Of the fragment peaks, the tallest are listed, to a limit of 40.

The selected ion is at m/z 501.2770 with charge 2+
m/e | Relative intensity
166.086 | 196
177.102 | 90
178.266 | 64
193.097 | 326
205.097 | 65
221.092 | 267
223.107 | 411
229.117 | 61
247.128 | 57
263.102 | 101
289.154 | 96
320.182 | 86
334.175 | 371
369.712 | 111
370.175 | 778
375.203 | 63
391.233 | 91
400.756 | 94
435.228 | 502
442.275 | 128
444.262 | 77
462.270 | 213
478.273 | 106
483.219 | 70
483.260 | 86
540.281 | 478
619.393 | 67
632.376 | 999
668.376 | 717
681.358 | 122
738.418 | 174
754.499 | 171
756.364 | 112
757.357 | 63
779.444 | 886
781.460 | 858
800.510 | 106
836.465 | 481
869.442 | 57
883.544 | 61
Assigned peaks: 632.376 -> b_6; 779.444 -> b_7; 781.460 -> y_7; 370.175 -> y_3; 668.376 -> y_6; 836.465 -> b_8; 540.281 -> y_5; 223.107 -> y_2; 334.175 -> b_3; 193.097 -> a_2; 221.092 -> b_2; 462.270 -> b_4; 166.086 -> y_1; 391.233 -> y_7++; 483.260 -> y_4; 444.262 -> b_4-H2O; 205.097 -> y_2-H2O; 375.203 -> GIFG internal
Peptide candidates: {"GYIKGIFGF": "almost certain"}
Modifications: none
Formula: C51H72N10O11
Theoretical neutral mass: 1000.5382 Da
Error: +1.2 ppm
Intensity explained: 75%
Protein's organism: Homo sapiens
Precursor neutral mass: 1000.539 Da

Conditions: The sample originates from Homo sapiens. Conditions of this sample: extract: HLA ligand immunoaffinity purification; method: Orbitrap Fusion Lumos DDA. No protease was used to prepare these peptides. Tandem mass spectra were obtained by CID.